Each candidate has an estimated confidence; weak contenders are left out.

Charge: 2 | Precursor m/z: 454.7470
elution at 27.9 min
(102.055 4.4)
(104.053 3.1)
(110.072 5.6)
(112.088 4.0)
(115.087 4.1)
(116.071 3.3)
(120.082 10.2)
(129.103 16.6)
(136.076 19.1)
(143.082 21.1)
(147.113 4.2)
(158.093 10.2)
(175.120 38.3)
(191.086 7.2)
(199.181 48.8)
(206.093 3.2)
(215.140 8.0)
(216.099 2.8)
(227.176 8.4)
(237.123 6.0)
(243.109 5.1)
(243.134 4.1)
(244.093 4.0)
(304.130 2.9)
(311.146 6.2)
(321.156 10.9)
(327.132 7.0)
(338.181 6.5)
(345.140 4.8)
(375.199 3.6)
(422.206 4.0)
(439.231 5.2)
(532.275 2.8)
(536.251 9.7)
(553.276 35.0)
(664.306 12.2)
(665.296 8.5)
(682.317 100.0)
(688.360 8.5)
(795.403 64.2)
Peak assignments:
mz,ion
175.120,y1
338.181,y2
439.231,y3
553.276,y4
682.317,y5
795.403,y6
227.176,b2
158.093,y1-NH3
321.156,y2-NH3
422.206,y3-NH3
536.251,y4-NH3
664.306,y5-H2O
665.296,y5-NH3
199.181,a2
215.140,internal-LE-CO
216.099,internal-NT
243.134,internal-LE
244.093,internal-EN
327.132,internal-ENT-H2O
345.140,internal-ENT
102.055,immonium E
112.088,immonium R-NH3
136.076,immonium Y
Proposed peptide: ILENTYR 99%
PTMs: none | Elemental formula: C40H65N11O13 | Precursor error: +3.4 ppm | Bond coverage: 6 of 6 | Residues the ladder does not order: none

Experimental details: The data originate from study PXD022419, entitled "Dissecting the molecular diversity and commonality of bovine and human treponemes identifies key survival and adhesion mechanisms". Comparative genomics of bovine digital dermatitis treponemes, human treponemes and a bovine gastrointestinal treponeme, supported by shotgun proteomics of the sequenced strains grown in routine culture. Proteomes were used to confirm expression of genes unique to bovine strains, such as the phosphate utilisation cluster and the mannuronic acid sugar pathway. Experimental condition: material: cell pellet. Enzyme used for proteolysis: trypsin. The instrument used was Q Exactive.